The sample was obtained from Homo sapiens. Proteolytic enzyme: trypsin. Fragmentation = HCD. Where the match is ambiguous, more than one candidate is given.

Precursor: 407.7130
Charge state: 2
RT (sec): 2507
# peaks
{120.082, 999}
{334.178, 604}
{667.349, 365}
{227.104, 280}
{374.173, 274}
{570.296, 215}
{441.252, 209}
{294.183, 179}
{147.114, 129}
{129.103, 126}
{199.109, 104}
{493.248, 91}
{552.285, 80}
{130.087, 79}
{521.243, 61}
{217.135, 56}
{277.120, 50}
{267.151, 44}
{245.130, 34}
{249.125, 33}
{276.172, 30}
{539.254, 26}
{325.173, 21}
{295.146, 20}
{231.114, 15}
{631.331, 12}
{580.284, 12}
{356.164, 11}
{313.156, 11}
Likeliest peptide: FPEFFK (confident)
Modifications: none | Theoretical neutral mass: 813.4061 Da | Protein: tRNA wybutosine-synthesizing protein 5 (TYW5, A2RUC4) | Location: 134-139 | Species: Homo sapiens | Stretches of unproven order: none
Peak identities:
* 147.114 = y1
* 294.183 = y2
* 441.252 = y3
* 570.296 = y4
* 667.349 = y5
* 334.178 = y5²⁺
* 245.130 = b2
* 374.173 = b3
* 521.243 = b4
* 129.103 = y1-H2O
* 130.087 = y1-NH3
* 276.172 = y2-H2O
* 552.285 = y4-H2O
* 325.173 = y5-H2O²⁺
* 356.164 = b3-H2O
* 217.135 = a2
* 493.248 = a4
* 199.109 = internal-PE-CO
* 227.104 = internal-PE
* 249.125 = internal-EF-CO
* 267.151 = internal-FF-CO
* 277.120 = internal-EF
* 295.146 = internal-FF
* 120.082 = Imm-F